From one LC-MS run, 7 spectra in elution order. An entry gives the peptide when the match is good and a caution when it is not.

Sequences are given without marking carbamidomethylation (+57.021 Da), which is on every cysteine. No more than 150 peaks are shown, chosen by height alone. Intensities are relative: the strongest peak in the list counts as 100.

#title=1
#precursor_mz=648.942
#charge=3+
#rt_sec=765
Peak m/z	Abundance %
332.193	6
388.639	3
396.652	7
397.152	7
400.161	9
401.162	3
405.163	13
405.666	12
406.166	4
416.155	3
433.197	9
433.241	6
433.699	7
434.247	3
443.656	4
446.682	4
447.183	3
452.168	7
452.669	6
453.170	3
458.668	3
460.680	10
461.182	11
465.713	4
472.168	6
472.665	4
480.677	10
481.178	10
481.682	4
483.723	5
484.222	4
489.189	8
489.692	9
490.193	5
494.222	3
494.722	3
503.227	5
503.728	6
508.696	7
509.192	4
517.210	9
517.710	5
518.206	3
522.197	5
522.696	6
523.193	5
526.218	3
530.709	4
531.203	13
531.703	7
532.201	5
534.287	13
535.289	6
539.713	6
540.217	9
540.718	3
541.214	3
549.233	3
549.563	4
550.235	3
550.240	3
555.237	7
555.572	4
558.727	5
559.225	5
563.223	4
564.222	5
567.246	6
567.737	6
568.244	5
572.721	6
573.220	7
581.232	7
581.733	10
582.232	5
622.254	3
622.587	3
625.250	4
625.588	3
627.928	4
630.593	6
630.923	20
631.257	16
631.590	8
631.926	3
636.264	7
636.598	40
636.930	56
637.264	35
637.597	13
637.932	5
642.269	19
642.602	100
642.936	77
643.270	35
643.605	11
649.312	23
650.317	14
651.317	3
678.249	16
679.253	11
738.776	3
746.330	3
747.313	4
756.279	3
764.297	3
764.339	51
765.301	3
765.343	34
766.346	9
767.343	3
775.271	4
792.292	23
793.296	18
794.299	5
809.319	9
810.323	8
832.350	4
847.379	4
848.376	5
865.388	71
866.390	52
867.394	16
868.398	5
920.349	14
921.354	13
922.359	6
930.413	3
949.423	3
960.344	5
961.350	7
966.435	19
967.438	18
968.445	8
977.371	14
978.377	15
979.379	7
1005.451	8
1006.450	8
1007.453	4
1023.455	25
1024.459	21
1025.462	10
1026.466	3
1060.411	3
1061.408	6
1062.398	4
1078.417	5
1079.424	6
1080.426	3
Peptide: no confident match
Seems to contain ions of: FDHYDNQGTTDDTTGQK (3+, m/z 648.27): 332.193 -> y_3; 400.161 -> b_3; 433.241 -> y_4; 534.287 -> y_5; 563.223 -> b_4; 649.312 -> y_6; 678.249 -> b_5; 764.339 -> y_7; 792.292 -> b_6; 865.388 -> y_8; 920.349 -> b_7; 966.435 -> y_9; 977.371 -> b_8; 1023.455 -> y_10; 1078.417 -> b_9

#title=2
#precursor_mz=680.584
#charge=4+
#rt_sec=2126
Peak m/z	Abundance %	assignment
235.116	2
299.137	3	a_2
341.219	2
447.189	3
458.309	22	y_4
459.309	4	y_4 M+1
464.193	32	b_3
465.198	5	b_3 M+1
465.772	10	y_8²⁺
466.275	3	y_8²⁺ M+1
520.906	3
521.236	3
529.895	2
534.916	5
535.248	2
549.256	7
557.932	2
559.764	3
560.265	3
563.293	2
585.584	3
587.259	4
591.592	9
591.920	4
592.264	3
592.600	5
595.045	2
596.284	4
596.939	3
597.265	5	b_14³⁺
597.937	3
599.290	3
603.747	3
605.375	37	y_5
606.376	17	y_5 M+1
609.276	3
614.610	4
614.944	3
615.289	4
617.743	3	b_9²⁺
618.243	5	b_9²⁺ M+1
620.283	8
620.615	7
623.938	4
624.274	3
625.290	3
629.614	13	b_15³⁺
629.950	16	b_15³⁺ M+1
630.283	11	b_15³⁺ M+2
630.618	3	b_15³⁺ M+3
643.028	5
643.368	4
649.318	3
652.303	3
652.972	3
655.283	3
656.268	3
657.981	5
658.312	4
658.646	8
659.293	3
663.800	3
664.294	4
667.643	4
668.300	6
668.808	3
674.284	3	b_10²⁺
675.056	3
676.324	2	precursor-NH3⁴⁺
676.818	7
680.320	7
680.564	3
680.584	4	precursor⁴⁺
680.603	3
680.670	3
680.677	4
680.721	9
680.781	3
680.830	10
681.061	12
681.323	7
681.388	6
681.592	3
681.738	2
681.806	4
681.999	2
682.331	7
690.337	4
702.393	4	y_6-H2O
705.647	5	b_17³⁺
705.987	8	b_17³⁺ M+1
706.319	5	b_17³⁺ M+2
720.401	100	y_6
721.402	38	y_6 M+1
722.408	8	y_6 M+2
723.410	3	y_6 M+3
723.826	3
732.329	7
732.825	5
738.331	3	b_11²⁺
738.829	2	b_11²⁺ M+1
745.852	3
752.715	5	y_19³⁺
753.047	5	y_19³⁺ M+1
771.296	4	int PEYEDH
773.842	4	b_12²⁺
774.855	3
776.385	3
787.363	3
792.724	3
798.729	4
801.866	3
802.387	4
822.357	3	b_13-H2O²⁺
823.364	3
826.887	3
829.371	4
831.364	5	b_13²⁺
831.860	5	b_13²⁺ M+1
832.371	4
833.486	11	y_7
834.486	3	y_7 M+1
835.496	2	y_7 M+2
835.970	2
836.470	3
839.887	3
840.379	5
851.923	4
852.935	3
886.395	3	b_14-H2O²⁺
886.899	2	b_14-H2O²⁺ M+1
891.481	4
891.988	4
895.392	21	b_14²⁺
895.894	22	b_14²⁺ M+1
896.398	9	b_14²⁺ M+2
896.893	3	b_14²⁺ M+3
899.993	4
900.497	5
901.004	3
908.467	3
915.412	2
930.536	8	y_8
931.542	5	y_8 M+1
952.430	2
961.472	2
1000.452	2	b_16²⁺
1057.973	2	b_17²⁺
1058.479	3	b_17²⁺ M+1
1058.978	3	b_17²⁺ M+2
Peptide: YYHPEYEDHLKADQPLDFGLIR, high

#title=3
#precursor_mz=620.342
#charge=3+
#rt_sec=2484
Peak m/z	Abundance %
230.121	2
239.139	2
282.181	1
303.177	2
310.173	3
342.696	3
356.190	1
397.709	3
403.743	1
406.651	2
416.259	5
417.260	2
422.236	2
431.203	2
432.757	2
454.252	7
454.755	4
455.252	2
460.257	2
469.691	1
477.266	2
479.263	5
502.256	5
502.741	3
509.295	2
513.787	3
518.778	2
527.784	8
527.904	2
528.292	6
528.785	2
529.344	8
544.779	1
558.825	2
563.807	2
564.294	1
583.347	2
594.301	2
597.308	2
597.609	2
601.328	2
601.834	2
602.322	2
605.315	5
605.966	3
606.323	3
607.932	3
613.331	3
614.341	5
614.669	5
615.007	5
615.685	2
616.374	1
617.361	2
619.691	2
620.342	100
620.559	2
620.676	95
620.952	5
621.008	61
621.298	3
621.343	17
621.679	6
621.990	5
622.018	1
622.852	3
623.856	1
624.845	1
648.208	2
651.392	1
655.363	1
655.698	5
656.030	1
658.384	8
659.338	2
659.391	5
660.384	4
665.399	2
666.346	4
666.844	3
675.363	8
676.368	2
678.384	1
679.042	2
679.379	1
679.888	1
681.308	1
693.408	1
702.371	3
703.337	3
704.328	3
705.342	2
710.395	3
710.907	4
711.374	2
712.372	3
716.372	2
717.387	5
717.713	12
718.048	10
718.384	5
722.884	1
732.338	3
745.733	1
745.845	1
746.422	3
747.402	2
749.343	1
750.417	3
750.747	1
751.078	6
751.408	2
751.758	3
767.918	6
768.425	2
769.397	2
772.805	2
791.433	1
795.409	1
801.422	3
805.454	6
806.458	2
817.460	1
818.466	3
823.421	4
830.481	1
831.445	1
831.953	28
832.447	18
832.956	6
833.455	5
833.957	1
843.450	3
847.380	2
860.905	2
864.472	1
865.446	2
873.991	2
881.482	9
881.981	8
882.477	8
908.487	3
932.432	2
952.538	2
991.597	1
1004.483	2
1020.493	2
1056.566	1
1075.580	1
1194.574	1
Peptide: unknown

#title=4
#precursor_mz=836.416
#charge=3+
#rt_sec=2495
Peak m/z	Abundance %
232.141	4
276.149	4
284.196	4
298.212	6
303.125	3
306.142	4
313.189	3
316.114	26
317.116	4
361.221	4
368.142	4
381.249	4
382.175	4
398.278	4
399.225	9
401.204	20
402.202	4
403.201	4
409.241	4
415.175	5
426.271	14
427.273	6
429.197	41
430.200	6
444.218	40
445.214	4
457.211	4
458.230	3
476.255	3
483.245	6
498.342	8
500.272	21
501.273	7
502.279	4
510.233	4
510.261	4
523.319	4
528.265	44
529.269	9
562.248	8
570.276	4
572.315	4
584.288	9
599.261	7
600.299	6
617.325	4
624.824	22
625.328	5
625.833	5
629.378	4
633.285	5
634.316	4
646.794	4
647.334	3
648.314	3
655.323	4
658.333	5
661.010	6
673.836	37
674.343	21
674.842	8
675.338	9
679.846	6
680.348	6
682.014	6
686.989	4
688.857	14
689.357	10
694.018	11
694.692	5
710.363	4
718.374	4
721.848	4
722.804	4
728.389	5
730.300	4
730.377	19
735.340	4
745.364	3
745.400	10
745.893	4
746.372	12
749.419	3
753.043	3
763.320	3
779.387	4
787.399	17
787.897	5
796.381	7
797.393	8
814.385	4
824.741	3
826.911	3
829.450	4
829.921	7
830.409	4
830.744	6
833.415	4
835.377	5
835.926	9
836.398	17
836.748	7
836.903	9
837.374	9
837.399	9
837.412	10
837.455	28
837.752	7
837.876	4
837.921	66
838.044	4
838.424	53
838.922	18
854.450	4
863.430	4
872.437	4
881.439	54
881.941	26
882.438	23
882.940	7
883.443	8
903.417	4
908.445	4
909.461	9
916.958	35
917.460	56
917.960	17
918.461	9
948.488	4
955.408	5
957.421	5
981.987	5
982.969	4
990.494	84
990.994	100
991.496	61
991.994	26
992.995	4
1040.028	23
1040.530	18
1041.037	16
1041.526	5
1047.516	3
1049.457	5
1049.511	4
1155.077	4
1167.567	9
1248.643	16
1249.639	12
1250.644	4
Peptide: unidentified

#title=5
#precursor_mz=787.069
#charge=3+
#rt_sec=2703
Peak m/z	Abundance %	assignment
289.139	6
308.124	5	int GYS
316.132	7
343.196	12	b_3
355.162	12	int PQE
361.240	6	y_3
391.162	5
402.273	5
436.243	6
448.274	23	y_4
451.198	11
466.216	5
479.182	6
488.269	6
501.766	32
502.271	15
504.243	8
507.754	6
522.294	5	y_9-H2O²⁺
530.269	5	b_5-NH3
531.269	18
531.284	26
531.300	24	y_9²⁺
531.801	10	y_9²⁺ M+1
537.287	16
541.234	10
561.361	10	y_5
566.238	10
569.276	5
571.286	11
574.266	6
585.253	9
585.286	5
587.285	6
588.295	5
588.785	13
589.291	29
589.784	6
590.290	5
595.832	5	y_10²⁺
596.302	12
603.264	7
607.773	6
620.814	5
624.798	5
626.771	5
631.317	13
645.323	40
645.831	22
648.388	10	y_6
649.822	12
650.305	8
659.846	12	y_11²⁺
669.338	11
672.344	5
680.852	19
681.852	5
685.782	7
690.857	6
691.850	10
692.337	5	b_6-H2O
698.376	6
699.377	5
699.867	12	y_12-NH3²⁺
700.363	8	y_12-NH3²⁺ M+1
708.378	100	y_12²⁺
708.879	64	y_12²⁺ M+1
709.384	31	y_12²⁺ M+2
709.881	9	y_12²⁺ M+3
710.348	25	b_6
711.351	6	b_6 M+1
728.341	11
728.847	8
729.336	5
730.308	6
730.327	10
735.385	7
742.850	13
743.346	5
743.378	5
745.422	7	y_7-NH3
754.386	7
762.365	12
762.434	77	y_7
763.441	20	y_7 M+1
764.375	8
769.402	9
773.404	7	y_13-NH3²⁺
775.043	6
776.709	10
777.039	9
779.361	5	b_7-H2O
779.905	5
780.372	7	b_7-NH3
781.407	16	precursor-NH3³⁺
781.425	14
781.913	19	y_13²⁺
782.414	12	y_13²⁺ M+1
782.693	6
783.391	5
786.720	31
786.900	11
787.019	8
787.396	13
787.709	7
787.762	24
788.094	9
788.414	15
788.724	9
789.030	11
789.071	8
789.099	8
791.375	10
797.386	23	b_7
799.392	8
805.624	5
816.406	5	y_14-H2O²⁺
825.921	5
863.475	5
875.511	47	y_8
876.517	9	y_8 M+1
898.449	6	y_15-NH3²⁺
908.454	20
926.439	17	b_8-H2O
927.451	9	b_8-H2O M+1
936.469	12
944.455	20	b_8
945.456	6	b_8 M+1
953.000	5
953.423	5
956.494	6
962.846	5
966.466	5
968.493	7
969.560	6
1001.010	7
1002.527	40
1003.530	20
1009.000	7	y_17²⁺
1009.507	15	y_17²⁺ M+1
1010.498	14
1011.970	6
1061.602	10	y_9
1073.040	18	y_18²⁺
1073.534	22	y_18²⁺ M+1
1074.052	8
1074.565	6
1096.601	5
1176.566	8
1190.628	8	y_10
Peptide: TIQFGYSFPQEWINSISLTK, high

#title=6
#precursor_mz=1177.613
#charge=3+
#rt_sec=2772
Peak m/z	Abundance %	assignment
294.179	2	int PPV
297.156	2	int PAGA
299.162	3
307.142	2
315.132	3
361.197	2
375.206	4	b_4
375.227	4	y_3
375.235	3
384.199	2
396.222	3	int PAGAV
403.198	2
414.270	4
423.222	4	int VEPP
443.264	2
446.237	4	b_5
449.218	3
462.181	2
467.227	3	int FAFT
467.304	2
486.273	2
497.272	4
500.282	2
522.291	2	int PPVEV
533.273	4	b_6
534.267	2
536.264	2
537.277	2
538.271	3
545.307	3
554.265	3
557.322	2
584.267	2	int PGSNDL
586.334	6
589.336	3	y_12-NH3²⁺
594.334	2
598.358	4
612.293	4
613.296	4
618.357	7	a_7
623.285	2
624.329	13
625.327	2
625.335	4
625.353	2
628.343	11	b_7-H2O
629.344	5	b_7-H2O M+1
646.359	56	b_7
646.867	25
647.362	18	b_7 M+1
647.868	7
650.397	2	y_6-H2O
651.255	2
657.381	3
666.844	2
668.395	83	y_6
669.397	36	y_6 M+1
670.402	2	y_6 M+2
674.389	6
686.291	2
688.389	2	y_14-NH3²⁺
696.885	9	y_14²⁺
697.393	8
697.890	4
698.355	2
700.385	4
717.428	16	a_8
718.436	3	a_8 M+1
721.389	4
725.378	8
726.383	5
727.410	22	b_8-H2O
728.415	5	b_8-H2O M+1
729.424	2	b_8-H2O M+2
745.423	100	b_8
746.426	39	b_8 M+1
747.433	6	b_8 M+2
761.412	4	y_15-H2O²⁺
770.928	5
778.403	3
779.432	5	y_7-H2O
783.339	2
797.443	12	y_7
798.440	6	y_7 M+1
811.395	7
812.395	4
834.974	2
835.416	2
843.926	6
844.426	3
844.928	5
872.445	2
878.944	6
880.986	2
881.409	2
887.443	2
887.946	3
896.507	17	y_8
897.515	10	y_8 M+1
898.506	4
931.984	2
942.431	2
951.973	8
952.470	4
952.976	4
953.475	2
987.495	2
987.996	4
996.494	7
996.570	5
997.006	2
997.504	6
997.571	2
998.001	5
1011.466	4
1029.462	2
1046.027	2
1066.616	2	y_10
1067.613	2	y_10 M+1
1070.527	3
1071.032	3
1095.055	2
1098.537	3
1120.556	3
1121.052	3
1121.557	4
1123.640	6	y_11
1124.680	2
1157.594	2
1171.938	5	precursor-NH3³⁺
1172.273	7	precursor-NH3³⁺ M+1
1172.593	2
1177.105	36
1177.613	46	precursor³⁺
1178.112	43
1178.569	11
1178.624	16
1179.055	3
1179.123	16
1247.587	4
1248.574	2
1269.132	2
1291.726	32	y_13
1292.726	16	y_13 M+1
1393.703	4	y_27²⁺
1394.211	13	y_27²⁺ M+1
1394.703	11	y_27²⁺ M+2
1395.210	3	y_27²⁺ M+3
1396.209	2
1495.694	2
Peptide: FGVAASLVPGSNDLINMSFAFTPAGAVVEPPVEVK, fairly high

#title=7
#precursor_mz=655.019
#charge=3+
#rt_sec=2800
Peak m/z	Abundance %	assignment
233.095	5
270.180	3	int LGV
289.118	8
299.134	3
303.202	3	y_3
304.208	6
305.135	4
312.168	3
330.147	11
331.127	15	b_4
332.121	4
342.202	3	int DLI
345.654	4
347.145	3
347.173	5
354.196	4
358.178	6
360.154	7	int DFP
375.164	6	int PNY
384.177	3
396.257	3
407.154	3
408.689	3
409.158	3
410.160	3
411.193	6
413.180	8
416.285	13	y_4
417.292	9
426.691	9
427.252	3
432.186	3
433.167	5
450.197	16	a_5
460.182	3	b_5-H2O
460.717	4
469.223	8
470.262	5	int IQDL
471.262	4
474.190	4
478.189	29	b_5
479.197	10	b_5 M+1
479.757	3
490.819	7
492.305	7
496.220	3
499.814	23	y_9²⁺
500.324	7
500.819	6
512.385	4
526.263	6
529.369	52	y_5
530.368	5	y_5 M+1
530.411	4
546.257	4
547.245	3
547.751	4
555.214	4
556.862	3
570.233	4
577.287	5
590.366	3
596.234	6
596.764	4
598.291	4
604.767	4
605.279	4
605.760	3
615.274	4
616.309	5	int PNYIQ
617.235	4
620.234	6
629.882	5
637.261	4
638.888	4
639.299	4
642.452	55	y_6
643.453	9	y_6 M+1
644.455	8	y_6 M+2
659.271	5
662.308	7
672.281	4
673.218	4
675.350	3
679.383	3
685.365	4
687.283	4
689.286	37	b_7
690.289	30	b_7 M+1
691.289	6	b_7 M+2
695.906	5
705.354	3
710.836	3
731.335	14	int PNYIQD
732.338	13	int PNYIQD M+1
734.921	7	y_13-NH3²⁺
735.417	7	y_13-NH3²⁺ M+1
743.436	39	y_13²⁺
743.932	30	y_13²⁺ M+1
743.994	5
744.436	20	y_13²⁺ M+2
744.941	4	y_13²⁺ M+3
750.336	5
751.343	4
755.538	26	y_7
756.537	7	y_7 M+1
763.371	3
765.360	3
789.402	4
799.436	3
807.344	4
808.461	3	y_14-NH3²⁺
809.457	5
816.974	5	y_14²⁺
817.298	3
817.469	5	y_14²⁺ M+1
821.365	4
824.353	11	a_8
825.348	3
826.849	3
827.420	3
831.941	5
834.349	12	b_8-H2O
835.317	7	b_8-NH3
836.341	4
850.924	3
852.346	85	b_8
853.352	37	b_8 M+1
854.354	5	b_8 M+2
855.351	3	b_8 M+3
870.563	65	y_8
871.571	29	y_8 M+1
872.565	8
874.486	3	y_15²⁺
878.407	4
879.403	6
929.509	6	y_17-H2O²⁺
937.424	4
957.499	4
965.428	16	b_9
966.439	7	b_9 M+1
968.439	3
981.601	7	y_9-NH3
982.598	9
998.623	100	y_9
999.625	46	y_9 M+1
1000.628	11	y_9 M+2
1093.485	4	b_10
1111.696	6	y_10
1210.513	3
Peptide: SGADFPNYIQDLIILGVK, high

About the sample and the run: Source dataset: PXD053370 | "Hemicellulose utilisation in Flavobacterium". Organism(s): Flavobacterium sp. F52. Conditions of this sample: strain: DSM2064 (UW101); material: whole cells; medium: minimal A medium with xyloglucan. enzyme=trypsin. The mass spectrometer was Orbitrap Fusion.